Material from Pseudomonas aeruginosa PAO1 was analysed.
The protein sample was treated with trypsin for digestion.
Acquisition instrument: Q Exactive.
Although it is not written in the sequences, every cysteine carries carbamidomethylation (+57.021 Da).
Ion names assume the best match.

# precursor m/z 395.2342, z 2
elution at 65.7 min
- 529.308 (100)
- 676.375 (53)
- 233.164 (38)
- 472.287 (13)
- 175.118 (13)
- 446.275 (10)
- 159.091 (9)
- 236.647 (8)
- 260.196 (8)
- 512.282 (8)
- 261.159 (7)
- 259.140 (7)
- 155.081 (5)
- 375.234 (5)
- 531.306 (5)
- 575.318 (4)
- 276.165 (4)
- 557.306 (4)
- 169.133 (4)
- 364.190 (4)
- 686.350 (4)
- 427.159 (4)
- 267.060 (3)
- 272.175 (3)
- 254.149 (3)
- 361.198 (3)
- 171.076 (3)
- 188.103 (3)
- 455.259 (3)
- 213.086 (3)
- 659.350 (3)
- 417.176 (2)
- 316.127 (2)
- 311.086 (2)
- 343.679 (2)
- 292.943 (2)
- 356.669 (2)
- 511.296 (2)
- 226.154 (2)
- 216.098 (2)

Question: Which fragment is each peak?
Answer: 175.12 y1, 276.17 y2, 375.23 y3, 472.29 y4, 236.65 y4++, 529.31 y5, 676.38 y6, 261.16 b2, 259.14 y2-NH3, 455.26 y4-NH3, 511.30 y5-H2O, 512.28 y5-NH3, 659.35 y6-NH3, 233.16 a2, 155.08 internal-GP, 254.15 internal-GPV

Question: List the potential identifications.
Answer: IFGPVTR (prob. 0.99)

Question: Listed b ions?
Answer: b2.

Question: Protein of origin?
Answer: Large ribosomal subunit protein uL14 (rplN, Q9HWE5), residues 98 to 104.

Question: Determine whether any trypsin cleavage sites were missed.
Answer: No missed cleavages.

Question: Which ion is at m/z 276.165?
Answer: m/z 276.165 represents y2, namely the last 2 residues (TR), charge 1+.